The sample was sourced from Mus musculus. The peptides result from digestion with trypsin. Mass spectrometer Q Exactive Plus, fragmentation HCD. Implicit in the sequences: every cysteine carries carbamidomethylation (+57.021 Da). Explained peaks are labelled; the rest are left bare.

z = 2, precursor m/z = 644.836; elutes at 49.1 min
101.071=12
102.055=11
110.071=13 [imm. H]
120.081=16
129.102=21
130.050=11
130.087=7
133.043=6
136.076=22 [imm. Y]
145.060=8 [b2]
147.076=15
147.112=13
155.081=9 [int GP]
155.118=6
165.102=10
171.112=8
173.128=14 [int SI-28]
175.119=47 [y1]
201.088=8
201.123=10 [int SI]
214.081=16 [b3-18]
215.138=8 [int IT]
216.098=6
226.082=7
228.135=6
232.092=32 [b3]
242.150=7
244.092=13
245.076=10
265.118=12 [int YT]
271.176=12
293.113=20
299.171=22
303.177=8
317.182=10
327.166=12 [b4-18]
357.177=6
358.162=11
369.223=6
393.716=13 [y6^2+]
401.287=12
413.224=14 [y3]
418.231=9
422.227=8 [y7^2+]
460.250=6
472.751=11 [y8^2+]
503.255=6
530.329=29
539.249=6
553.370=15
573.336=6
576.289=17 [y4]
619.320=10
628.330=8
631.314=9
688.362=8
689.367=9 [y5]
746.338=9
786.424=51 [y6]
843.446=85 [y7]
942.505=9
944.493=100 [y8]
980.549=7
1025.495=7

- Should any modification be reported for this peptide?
  No, none.

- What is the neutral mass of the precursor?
  The value is 1287.657 Da, the product of (m/z − 1.00728) and 2.

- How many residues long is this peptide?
  12 amino acid residues.

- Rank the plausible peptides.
  SGSITGPLYTHR (confidence 99%)

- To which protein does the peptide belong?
  Neurofilament medium polypeptide (Nefm, P08553), residues 414 to 425.

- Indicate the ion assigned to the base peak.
  You are looking at y8 at m/z 944.493, which corresponds to the last 8 residues (TGPLYTHR), charge 1+.

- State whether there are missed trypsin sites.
  No missed cleavages.